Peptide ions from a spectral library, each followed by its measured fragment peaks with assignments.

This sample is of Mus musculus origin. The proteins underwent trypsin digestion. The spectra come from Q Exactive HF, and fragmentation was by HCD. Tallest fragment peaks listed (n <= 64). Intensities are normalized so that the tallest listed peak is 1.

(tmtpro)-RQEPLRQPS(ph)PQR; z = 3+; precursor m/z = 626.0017
157.109   0.11 [y1-H2O]
158.093   0.15 [y1-NH3]
167.082   0.12
175.119   0.96 [y1]
195.077   0.10
226.119   0.29 [internal QP]
230.171   0.11
251.926   0.12
268.141   0.10
301.557   0.17
301.568   0.13
305.215   0.10 [cleaved tag]
323.226   0.11
324.033   0.12
331.892   0.30
336.906   0.21
340.198   0.10
345.715   0.13
359.712   0.23 [b3²⁺]
367.245   0.12 [internal PLR]
382.220   0.11 [y3-H2O]
383.204   0.19 [y3-NH3]
400.231   0.86 [y3]
416.874   0.19
419.294   0.12
461.316   0.25 [b1]
521.820   0.22
530.805   0.59 [y9-H3PO4²⁺]
534.317   0.19 [b6-NH3²⁺]
539.810   0.14
542.832   0.22 [b6²⁺]
566.305   0.59 [y5-H3PO4]
573.330   0.10
573.665   0.14
579.335   0.22
584.315   0.13
584.349   0.12
587.667   0.39
589.375   0.11 [b2]
592.863   0.09
593.342   1.00 [precursor-H3PO4³⁺]
598.348   0.28 [b7-NH3²⁺]
599.346   0.31
677.337   0.10
681.886   0.10
689.898   0.34 [b9-H3PO4²⁺]
690.428   0.23 [a3]
694.364   0.13 [y6-H3PO4]
701.391   0.26 [b3-NH3]
718.418   0.42 [b3]
779.421   0.11
782.433   0.11
788.428   0.13
790.436   0.14
800.429   0.11
800.928   0.16
802.430   0.16
803.433   0.25
809.939   0.11
811.461   0.21
812.448   0.15
819.975   0.25
1018.579   0.16
1043.573   0.13
Probability: 99%